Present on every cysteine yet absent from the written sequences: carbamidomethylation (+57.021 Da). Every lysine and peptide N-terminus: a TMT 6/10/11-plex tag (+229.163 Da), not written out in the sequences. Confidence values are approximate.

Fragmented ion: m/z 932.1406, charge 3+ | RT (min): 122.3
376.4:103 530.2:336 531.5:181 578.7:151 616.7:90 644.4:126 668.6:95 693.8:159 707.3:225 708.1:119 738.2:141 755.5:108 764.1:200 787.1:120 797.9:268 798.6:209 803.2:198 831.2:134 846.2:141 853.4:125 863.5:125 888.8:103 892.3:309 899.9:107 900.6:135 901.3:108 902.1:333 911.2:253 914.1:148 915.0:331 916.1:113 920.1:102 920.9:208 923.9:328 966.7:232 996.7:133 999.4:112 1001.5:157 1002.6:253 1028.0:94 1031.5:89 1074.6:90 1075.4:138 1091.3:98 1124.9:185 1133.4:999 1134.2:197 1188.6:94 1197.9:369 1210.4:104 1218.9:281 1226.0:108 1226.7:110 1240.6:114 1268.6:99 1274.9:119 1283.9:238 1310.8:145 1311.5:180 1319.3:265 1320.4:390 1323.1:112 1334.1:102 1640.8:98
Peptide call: ENGICPVREELYNQAFDEIIR
Estimated probability: 99%
PTMs: only the fixed ones; Calculated mass: 2793.3959 Da; Precursor error: +1.5 ppm; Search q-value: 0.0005; Source protein: RNA helicase (PAPYR_7785, A0ABQ8UFG0); Position in protein: 1135-1155; Precursor neutral mass: 2793.400 Da
Interpreted peaks: 530.2 y4 or b3; 707.3 b10 2+; 764.1 b11 2+; 803.2 b5; 863.5 y7; 902.1 b13 2+; 966.7 b14 2+; 996.7 y16 2+; 999.4 b7; 1075.4 b16 2+; 1133.4 y18 2+ or b17 2+; 1188.6 b18-H2O 2+; 1197.9 b18 2+; 1218.9 y20 2+; 1268.6 y10; 1310.8 b20 2+

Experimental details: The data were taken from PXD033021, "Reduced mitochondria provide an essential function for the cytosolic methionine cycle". The sample was taken from Paratrimastix pyriformis. Differential centrifugation fractions (9 pellets plus cytosol); SP3 trypsin digestion; TMT10plex labelling; pooled and high-pH reversed-phase fractionated into 8 fractions; nanoLC on 50 cm EASY-Spray column, Orbitrap Fusion SPS-MS3. Sample details: material: cells; tmt channels: differential centrifugation subcellular fractions (LOPIT). Protease: trypsin. Setup: Orbitrap Fusion, CID. Fragment masses are of low resolution, good to about 0.5 m/z.